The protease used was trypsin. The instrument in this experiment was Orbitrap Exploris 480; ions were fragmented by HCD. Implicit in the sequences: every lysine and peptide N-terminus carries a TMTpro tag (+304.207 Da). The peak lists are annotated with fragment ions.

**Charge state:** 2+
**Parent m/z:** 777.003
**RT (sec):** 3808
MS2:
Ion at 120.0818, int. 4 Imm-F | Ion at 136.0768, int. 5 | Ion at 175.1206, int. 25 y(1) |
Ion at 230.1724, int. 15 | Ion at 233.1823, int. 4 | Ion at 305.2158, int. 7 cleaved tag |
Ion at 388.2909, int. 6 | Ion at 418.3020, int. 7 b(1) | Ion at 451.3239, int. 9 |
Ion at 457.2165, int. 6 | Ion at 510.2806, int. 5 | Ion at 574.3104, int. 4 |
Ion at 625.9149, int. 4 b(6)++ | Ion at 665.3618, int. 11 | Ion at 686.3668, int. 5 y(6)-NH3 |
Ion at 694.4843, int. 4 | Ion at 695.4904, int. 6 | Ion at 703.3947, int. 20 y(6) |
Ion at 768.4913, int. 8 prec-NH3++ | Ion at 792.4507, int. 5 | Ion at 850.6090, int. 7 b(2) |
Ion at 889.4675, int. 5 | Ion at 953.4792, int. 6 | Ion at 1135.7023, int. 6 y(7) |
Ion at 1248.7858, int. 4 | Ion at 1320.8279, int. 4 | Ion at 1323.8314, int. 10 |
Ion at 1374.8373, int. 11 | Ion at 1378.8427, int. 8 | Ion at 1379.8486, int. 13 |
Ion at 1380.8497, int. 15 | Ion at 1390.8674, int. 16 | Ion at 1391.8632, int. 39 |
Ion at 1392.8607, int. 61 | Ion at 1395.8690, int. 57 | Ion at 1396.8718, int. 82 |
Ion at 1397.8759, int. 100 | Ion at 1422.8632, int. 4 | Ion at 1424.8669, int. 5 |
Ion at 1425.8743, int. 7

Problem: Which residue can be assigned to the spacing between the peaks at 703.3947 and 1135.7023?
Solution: Difference 432.3076, in line with lysine (K) with a TMTpro tag (residue mass 432.3021).

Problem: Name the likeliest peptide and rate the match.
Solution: LKPFGVQR
Certainty: confident

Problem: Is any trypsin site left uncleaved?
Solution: The peptide contains none.

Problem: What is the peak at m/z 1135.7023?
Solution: Ion: y(7). m/z: 1135.7023. Corresponds to the last 7 residues (KPFGVQR), charge 1+.